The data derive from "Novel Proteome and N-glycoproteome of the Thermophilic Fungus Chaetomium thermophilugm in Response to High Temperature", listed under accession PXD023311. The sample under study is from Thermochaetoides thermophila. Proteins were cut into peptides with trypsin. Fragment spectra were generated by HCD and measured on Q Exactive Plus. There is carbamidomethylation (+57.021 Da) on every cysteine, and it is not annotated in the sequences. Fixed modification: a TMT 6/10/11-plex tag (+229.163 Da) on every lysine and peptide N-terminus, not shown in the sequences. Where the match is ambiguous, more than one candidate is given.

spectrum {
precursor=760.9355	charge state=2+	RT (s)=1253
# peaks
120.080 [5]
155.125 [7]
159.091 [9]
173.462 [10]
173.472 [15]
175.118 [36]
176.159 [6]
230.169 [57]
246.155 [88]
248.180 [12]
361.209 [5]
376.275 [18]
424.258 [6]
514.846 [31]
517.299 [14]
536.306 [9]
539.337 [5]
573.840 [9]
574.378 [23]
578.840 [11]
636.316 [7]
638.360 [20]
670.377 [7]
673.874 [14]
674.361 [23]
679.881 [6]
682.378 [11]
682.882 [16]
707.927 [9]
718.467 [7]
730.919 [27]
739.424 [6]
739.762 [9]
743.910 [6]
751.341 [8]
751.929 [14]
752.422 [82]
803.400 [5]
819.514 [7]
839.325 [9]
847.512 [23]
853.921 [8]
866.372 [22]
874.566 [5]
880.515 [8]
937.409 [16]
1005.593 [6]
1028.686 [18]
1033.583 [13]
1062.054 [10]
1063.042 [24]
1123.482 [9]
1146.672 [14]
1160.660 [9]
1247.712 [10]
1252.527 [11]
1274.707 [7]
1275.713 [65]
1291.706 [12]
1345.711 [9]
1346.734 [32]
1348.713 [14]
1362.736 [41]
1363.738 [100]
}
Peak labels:
- 175.118: y1 +R
- 246.155: y2 +A
- 674.361: y5 +WIE
- 803.400: y6 +E
- 1160.660: y7 +K
- 361.209: b1 +M
- 718.467: b2 +K
- 847.512: b3 +E
- 1033.583: b4 +W
- 517.299: b4++
- 1146.672: b5 +I
- 573.840: b5++
- 1275.713: b6 +E
- 638.360: b6++
- 673.874: b7++ +A
- 819.514: a3
- 1005.593: a4
- 1247.712: a6
- 751.929: prec-H2O++
- 752.422: prec-NH3++
- 159.091: imm(W)
- 230.169: cleaved tag
First choice: MKEWIEAR (99%)
Elemental formula: C63[13C]8H115N15[15N]2O17S
Cleavages seen: 7 of 7
Observed mass: 1519.856 Da